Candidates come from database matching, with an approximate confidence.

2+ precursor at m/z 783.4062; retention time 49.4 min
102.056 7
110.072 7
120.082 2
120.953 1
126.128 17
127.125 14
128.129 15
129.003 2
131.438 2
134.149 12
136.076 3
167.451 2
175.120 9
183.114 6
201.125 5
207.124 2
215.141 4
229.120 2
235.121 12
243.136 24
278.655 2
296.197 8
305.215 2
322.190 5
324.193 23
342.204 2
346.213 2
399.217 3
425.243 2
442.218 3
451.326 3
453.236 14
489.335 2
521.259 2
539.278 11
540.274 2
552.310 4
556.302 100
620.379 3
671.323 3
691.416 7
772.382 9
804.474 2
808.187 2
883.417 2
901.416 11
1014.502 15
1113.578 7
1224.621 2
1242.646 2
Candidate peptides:
  Q[-17.0265]VIEVLETDPHFR 70%
Peak identities: 102.056: immonium E | 110.072: immonium H | 120.082: immonium F | 175.120: y(1) | 183.114: a(2) | 201.125: int EV-CO | 207.124: int PH-CO | 215.141: int IE-CO | 229.120: int EV | 235.121: int PH | 243.136: int IE | 296.197: a(3) | 322.190: y(2) | 324.193: b(3) | 342.204: int VIE | 425.243: a(4) | 442.218: y(3)-NH3 | 453.236: b(4) | 539.278: y(4)-NH3 | 552.310: b(5) | 556.302: y(4) | 671.323: y(5) | 772.382: y(6) | 883.417: y(7)-H2O | 901.416: y(7) | 1014.502: y(8) | 1113.578: y(9) | 1224.621: y(10)-H2O

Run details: The material is from Mus musculus. Sample details: material: medial prefrontal cortex. Proteins were proteolysed with trypsin. Note that the instrument was Orbitrap Fusion Lumos.